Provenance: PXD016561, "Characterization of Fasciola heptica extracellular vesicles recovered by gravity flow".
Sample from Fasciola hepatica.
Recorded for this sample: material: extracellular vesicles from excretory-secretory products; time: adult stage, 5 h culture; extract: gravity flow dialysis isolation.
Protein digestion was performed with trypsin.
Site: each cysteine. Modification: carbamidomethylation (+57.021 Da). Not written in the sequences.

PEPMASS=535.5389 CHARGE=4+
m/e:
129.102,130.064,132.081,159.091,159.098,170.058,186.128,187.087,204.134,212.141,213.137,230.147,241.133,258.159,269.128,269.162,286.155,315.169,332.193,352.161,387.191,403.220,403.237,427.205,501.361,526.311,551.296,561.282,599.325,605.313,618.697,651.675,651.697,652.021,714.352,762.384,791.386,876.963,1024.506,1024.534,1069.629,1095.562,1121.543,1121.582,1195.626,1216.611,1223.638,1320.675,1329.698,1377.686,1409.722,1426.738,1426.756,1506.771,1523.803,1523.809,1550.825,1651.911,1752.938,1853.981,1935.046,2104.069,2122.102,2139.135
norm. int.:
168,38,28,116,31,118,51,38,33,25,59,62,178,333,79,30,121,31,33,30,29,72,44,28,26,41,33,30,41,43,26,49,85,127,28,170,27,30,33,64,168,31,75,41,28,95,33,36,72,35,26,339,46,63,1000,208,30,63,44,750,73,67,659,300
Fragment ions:
y2 +GK	204.134
y3 +Q	332.193
y4 +A	403.237
y11	1216.611
y12 +L	1329.698
y13 +P	1426.738
y14 +P	1523.803
y15 +K	1651.911
y15+++	551.296
y16 +T	1752.938
y16++	876.963
y17 +T	1853.981
y18+++ +V	651.697
b2 +WV	286.155
y1-H2O	129.102
y3-NH3	315.169
y13-NH3	1409.722
y14-NH3	1506.771
y18-H2O	1935.046
b5-NH3	599.325
a2	258.159
p	2139.135
immonium W	159.091
Leading candidate: WVTTKPPLTRPAWSDAQGK
Posterior probability: 0.99
Explained intensity: 56%
Bonds covered: 11 of 18
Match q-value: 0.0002